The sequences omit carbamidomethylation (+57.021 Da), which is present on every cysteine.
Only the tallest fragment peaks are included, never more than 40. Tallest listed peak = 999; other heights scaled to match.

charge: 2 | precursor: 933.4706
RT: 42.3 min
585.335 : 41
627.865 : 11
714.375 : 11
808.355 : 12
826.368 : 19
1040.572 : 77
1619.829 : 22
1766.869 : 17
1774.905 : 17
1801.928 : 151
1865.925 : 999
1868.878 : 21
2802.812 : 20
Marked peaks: 585.335 y5, 714.375 y6 +E, 1040.572 y9 +PTK, 627.865 y11^2+ +TL, 1619.829 y14 +YSD, 1766.869 y15 +M(ox), 826.368 b7, 808.355 b7-H2O, 1865.925 precursor
Peptide call: VM(ox)YSDTLPTKEPIEAR, probability 90%
Modified residues: oxidation on M2
Calculated monoisotopic mass: 1864.9241 Da
Precursor error: +1.4 ppm
Share of listed intensity explained: 85%
Cleavages seen: 6 of 15

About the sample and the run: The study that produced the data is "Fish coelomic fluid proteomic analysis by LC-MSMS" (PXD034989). Digest: trypsin. The instrument in this experiment was timsTOF Pro.